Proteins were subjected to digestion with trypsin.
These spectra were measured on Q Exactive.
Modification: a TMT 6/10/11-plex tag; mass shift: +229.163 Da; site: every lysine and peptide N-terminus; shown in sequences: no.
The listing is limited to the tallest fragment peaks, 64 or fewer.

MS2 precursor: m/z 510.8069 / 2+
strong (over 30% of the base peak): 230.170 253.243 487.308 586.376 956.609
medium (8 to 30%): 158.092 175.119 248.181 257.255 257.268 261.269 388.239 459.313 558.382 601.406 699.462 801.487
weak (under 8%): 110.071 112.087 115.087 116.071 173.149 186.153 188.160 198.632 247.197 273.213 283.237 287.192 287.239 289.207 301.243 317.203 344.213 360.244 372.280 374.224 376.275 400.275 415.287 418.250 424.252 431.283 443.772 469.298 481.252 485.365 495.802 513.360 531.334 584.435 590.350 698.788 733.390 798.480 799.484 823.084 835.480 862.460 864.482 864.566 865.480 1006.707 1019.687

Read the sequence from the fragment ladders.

The precursor m/z of 510.8069 at charge 2+ translates to a neutral mass of 1019.599 Da.

b ladder, read from the N-terminal end, beginning with a proton (1.007):
b1 287.192: +286.185 = G with the terminal +229.16
b2 388.239: +101.047 = T
b3 487.308: +99.069 = V
b4 586.376: +99.068 = V
b5 699.462: +113.086 = L/I
Subtract the last b ion from the whole peptide (MH+, less water): 303.13 = a gap (could be M(+15.99) + R, in either order)

Combined: GTVVL[303.13 Da]. These steps give only the mass of each gap. Mass does not tell L from I, so L stands for either.

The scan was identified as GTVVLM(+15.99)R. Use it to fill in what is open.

303.13: M(+15.99)R, 303.137 by calculation
The whole peptide comes to 1019.600 Da, against 1019.599 measured.

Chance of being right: 0.98
Marked peaks:
immonium R-NH3 112.087
y1-NH3 158.092
y1 175.119
cleaved tag 230.170
b1 287.192
a2 360.244
b2 388.239
a3 459.313
b3-H2O 469.298
b3 487.308
a4 558.382
b4 586.376
b5 699.462